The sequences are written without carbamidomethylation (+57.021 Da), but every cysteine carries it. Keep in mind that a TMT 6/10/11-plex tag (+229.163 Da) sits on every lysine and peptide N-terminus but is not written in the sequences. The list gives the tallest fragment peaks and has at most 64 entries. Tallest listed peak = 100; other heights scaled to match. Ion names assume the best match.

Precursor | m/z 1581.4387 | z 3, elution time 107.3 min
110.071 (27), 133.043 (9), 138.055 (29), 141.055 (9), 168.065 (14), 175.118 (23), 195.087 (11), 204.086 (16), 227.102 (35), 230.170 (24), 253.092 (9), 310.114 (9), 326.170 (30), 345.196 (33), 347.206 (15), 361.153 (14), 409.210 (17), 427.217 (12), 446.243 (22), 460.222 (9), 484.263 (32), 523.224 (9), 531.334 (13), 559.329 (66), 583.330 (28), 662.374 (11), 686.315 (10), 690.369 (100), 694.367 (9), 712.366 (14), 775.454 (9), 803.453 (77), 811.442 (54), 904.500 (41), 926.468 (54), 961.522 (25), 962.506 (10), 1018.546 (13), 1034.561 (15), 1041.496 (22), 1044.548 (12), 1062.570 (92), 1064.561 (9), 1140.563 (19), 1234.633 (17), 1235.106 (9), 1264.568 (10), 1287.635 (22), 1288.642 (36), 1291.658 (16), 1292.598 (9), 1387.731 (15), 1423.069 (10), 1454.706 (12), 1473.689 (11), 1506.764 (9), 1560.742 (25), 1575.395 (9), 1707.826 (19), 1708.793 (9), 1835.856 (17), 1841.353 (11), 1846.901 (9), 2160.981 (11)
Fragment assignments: y(1) +R = 175.118, y(3) +TA = 347.206, y(4) +H = 484.263, y(5) +V = 583.330, y(6) +E = 712.366, y(7) +V = 811.442, y(8) +D = 926.468, y(9) +D = 1041.496, y(10) +V = 1140.563, y(11) +F = 1287.635, y(13) +SW = 1560.742, y(14) +F = 1707.826, y(15) +Q = 1835.856, y(22)^2+ = 1292.598, b(1) +D = 345.196, b(2) +T = 446.243, b(3) +L = 559.329, b(4) +M = 690.369, b(5) +I = 803.453, b(6) +T = 904.500, b(7) +G = 961.522, b(8) +T = 1062.570, b(11) +PEV = 1387.731, b(21)^2+ = 1234.633, y(6)-H2O = 694.367, b(8)-H2O = 1044.548, a(3) = 531.334, a(4) = 662.374, a(5) = 775.454, internal GH = 195.087, internal PE = 227.102, internal HD = 253.092, internal GHD = 310.114, internal PEV = 326.170, internal VTC = 361.153, internal TPEV = 427.217, internal VTCV = 460.222, internal PEVTCV = 686.315, immonium H = 110.071, immonium C(cam) = 133.043, tag ion = 230.170
Peptide call: DTLMITGTPEVTCVVVNVGHDNPEVQFSWFVDDVEVHTAR
Estimated confidence: 99%
Formula: C206[13C]4H322N53[15N]O67S2
Calculated monoisotopic mass: 4741.2995 Da
Error: -1.1 ppm
Cleavages seen: 24 of 39
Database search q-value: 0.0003
Measured neutral mass: 4741.294 Da
Order taken from the database: P9-V11, T12-V18, G19-D21, N22-V25, S28-W29, T38-A39

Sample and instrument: Sample from Bos taurus. The study asked whether the serum proteome of dairy cows reveals biomarkers of retained placenta. Serum collected 12-24 h after calving from 9 cows with retained placenta and 6 with physiologic puerperium was compared by TMT-labelled LC-MS/MS, with each run holding five samples plus a pooled internal standard. Experimental condition: material: serum; time: 12-24 h after calving; mixed groups: retained placenta and physiologic puerperium samples plus pooled internal standard. The protein sample was treated with trypsin for digestion. The spectra were recorded on Q Exactive.